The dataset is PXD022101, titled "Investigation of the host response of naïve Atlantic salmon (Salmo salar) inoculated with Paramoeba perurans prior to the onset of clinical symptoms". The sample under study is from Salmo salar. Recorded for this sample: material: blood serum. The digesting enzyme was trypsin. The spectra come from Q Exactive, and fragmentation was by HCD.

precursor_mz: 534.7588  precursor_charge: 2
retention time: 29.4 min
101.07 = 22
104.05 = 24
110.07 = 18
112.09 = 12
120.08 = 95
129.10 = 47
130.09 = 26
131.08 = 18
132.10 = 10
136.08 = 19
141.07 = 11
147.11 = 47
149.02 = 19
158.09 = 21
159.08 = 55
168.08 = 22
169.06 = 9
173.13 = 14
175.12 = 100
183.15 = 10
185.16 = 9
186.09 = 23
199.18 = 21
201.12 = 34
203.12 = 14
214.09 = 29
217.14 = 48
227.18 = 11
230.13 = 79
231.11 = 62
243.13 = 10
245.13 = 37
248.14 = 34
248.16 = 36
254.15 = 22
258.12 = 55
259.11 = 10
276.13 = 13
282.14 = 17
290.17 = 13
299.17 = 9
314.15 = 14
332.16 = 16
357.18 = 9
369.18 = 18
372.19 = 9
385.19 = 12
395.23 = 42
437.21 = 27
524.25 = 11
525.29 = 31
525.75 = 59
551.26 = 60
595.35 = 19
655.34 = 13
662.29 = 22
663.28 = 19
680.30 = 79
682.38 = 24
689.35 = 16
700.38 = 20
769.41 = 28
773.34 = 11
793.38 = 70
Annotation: 101.07 -> a1 | 112.09 -> immonium R-NH3 | 120.08 -> immonium F | 158.09 -> y1-NH3 | 175.12 -> y1 | 248.14 -> a2 | 258.12 -> b2-H2O | 259.11 -> b2-NH3 | 276.13 -> b2 | 357.18 -> int(IEN) | 372.19 -> b3-NH3 | 437.21 -> y3 | 525.75 -> parent-H2O++ | 551.26 -> y4 | 662.29 -> y5-H2O | 663.28 -> y5-NH3 | 680.30 -> y5 | 793.38 -> y6
Putative peptide: QFIENFDR (0.99)
Modified residues: none
Mass error: -0.5 ppm
Explained intensity: 40%
Backbone bonds with an ion: 5 of 7
Residues whose order the peaks leave open: Q1-F2, F6-D7